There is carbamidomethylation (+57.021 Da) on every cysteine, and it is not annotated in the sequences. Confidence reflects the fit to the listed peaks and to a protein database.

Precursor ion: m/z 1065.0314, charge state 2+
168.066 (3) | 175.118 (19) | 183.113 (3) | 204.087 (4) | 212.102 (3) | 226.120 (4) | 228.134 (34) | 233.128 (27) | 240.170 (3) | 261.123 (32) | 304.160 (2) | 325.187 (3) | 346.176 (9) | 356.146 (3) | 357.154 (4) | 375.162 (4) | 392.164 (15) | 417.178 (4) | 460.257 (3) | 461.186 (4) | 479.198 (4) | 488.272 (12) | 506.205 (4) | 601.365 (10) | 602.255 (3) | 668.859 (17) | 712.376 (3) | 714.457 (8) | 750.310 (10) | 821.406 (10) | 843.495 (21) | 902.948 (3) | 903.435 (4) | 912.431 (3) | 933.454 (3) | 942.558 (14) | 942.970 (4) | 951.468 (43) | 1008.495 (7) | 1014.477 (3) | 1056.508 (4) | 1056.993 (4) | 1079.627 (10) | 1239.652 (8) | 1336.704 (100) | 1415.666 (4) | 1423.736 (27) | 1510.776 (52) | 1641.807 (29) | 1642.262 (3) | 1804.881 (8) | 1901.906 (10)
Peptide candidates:
* INPYMSSPCHVEIILAER | confident
Modifications: only the fixed ones | Elemental formula: C93H149N25O28S2 | Calculated mass: 2128.0445 Da | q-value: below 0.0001 | Order not shown by the fragments: Y4-M5, L15-A16
Matched peaks: y1 = 175.118, internal NP = 212.102, b2 = 228.134, internal PY-28 = 233.128, internal PY = 261.123, y2 = 304.160, b3 = 325.187, internal PYM = 392.164, internal PYMS = 479.198, internal NPYM = 506.205, y5 = 601.365, b5-17 = 602.255, y11(2+) = 668.859, y12(2+) = 712.376, y6 = 714.457, b14(2+) = 821.406, y7 = 843.495, y15(2+) = 902.948, y8 = 942.558, y16-17(2+) = 942.970, y16(2+) = 951.468, y17(2+) = 1008.495, prec-17(2+) = 1056.508, y9 = 1079.627, y10 = 1239.652, y11 = 1336.704, y12 = 1423.736, y13 = 1510.776, b14 = 1641.807, y15 = 1804.881, y16 = 1901.906

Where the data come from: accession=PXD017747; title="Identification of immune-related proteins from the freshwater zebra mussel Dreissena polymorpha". Organism(s): Dreissena polymorpha. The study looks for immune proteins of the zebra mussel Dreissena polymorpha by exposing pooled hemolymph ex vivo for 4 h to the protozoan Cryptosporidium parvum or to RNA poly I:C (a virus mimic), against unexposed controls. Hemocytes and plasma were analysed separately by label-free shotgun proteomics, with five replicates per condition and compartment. Hemolymph centrifuged into hemocytes (Tri-reagent extraction) and plasma (acetone precipitation); short SDS-PAGE migration, single band, trypsin digestion; nanoLC C18 90 min gradient, Q Exactive HF data-dependent Top20, spectral counting. The protease here was trypsin. The measurements were made on Q Exactive HF.